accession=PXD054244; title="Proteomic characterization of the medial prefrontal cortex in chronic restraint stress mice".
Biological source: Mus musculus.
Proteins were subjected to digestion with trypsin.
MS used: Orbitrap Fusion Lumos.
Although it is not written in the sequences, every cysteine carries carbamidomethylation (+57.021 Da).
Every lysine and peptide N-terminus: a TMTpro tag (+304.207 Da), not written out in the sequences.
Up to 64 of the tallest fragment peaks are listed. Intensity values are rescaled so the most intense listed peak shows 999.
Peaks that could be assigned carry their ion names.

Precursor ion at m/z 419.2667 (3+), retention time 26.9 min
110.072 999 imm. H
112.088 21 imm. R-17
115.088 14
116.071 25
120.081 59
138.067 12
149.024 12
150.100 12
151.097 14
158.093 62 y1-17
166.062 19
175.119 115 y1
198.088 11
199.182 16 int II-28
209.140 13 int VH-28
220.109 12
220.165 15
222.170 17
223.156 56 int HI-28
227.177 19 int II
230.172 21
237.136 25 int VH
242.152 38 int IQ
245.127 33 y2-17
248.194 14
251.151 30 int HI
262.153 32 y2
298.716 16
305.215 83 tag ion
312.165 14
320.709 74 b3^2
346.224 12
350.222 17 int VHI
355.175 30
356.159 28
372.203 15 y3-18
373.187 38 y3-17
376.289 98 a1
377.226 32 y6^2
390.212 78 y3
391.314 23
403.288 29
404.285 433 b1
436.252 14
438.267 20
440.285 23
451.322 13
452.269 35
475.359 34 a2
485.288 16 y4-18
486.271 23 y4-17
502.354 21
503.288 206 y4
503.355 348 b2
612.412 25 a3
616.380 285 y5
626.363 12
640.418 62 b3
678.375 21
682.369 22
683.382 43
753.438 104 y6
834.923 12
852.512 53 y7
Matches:
* VVHIIQSR (0.99)
Elemental formula: C50[13C]7H99N15[15N]2O14; Bonds covered: 7 of 7; Neutral mass: 1254.778 Da; Order not shown by the fragments: none